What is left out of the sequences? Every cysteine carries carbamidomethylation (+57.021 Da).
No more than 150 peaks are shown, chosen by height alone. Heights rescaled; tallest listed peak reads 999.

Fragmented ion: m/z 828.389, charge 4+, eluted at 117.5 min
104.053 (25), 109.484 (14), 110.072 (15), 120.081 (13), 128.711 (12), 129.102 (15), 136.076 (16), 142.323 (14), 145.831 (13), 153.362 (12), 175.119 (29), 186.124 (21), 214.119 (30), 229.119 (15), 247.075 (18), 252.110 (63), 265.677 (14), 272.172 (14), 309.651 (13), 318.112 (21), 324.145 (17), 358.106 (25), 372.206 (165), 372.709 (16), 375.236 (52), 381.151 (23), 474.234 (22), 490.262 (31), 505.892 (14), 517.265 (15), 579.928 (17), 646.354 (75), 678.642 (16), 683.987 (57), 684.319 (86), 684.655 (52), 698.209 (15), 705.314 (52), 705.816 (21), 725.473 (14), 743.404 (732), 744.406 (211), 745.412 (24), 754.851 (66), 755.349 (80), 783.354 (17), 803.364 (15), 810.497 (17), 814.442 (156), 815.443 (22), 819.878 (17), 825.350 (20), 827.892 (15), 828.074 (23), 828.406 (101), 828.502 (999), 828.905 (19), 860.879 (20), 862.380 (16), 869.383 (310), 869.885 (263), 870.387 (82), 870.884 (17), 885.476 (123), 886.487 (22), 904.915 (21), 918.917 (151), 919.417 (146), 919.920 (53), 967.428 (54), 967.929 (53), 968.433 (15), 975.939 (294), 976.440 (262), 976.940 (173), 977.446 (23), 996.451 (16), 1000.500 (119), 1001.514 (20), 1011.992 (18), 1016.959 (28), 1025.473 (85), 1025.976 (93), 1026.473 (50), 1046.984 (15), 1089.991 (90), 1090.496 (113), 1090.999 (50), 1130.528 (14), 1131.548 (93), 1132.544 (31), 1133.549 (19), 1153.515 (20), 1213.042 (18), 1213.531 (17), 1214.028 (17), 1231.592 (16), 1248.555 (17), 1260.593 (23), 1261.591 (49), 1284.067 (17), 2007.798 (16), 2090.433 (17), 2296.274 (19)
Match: NHEEEMNALRGQVGGDVNVEMDAAPGVDLSR selected as M+1
P(correct): 90%
Other candidates: n/a
Monoisotopic mass: 3308.5150 Da
Intensity explained: 75%
Backbone bonds with an ion: 18 of 30
Species: Homo sapiens
Observed mass: 3309.527 Da (M+1 peak)
Assigned peaks: 104.053: immonium M | 110.072: immonium H | 175.119: y1 | 186.124: int VN-CO | 214.119: int VN | 229.119: int VE | 247.075: int MD | 252.110: b2 | 318.112: int MDA | 372.206: y7²⁺ | 372.709: y7²⁺ 13C | 375.236: y3 | 381.151: b3 | 490.262: y4 | 579.928: b16³⁺ | 646.354: y6 | 683.987: b19³⁺ | 684.319: b19³⁺ 13C | 684.655: b19³⁺ 13C2 | 705.314: b12²⁺ | 705.816: b12²⁺ 13C | 743.404: y7 | 744.406: y7 13C | 745.412: y7 13C2 | 754.851: b13²⁺ | 755.349: b13²⁺ 13C | 783.354: b14²⁺ | 803.364: b15-NH3²⁺ | 814.442: y8 | 815.443: y8 13C | 860.879: b16-NH3²⁺ | 869.383: b16²⁺ | 869.885: b16²⁺ 13C | 870.387: b16²⁺ 13C2 | 870.884: b16²⁺ 13C3 | 885.476: y9 | 886.487: y9 13C | 918.917: b17²⁺ | 919.417: b17²⁺ 13C | 919.920: b17²⁺ 13C2 | 967.428: b18-NH3²⁺ | 967.929: b18-NH3²⁺ 13C | 968.433: b18-NH3²⁺ 13C2 | 975.939: b18²⁺ | 976.440: b18²⁺ 13C | 976.940: b18²⁺ 13C2 | 977.446: b18²⁺ 13C3 | 1000.500: y10 | 1016.959: b19-NH3²⁺ | 1025.473: b19²⁺ | 1025.976: b19²⁺ 13C | 1026.473: b19²⁺ 13C2 | 1089.991: b20²⁺ | 1090.496: b20²⁺ 13C | 1090.999: b20²⁺ 13C2 | 1131.548: y11 | 1132.544: y11 13C | 1133.549: y11 13C2 | 1213.042: b22²⁺ | 1248.555: b23²⁺ | 1260.593: y12 | 1261.591: y12 13C | 1284.067: b24²⁺

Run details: The sample was sourced from Homo sapiens. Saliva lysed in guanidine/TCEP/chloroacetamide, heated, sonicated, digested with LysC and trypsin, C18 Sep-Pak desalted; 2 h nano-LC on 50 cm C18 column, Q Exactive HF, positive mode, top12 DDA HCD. Recorded for this sample: material: stimulated saliva; extract: LysC and trypsin digest; method: nano-LC C18 reversed phase, Q Exactive HF, top12 DDA HCD. Proteins were digested with trypsin. Fragmentation was done with HCD.